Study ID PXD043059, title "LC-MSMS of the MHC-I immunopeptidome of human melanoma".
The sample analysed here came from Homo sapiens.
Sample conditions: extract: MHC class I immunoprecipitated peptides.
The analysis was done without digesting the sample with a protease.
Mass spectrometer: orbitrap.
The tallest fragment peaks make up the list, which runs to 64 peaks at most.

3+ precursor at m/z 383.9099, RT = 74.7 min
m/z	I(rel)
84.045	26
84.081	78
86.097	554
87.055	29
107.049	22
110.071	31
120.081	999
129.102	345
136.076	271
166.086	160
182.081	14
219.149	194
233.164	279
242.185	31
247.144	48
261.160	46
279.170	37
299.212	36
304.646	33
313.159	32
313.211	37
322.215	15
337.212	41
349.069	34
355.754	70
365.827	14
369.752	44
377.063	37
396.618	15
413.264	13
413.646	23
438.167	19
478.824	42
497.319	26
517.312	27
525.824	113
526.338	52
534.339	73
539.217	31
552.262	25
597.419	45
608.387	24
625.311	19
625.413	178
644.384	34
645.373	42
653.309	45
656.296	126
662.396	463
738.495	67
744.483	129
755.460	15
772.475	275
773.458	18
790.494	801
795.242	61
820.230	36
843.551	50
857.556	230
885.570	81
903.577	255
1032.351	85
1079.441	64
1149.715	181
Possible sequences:
* RQKIVFVIF (prob. 0.99)
Mods: none; Molecular formula: C57H92N14O11; Precursor mass error: +0.8 ppm; Share of listed intensity explained: 39%; Bond coverage: 7 of 8; Protein's organism: Homo sapiens; Precursor neutral mass: 1148.708 Da
Annotated peaks: 120.081 immonium F, 86.097 immonium L/I, 772.475 b6, 1149.715 precursor, 625.413 b5, 166.086 y1, 744.483 a6, 84.081 immonium K-NH3, 526.338 b4, 261.160 y2-H2O, 597.419 a5, 279.170 y2, 313.211 b5++, 84.045 immonium Q-NH3, 497.319 y8++, 608.387 b5-NH3, 755.460 b6-NH3, 413.264 b3